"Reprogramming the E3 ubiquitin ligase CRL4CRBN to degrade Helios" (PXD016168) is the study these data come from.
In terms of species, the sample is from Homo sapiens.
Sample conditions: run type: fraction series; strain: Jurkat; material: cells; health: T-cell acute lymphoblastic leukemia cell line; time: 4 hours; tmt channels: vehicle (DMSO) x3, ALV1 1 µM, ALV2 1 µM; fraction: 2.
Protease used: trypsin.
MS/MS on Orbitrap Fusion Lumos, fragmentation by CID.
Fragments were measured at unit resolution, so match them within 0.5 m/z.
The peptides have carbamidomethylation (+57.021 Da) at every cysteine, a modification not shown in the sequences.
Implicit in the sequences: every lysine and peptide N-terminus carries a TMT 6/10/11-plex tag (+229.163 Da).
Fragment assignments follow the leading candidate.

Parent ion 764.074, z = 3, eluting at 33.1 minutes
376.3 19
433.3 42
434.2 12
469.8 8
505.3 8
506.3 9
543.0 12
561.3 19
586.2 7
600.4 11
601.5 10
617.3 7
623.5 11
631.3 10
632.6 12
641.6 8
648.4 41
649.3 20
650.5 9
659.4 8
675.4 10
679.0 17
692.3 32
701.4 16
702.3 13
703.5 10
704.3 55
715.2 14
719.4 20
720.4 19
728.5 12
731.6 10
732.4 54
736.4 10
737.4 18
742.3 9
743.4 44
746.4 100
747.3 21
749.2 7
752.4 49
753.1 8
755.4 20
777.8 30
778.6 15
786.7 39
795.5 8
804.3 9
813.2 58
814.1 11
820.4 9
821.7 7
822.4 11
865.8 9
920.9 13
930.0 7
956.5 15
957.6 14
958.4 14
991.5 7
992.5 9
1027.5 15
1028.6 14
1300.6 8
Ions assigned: y1 (376.3), y2 (433.3), y3 (561.3), y4 (648.4), y5 (719.4), y6 (820.4), y8 (991.5), y11++ (632.6), y15++ (795.5), b4 (600.4), b5 (701.4), b8 (956.5), b9 (1027.5), b10++ (543.0), b11++ (586.2), b13++ (679.0), b15++ (786.7), b16++ (822.4), b17++ (865.8), y4-NH3 (631.3), b16-H2O++ (813.2), y2 iso1 (434.2), y4 iso1 (649.3)
First choice: GALETPSAAGSQGNTASQGK
How sure: very strong, 99%
Elemental formula: C89[13C]8H162N26[15N]2O35 | Monoisotopic mass: 2289.1966 Da | Matched intensity: 37% | From protein: PALM2-AKAP2 fusion protein (PALM2AKAP2, Q9Y2D5) | Residues: 626-645 | Neutral mass: 2289.200 Da | Residues the ladder does not order: G1-E4, P6-A8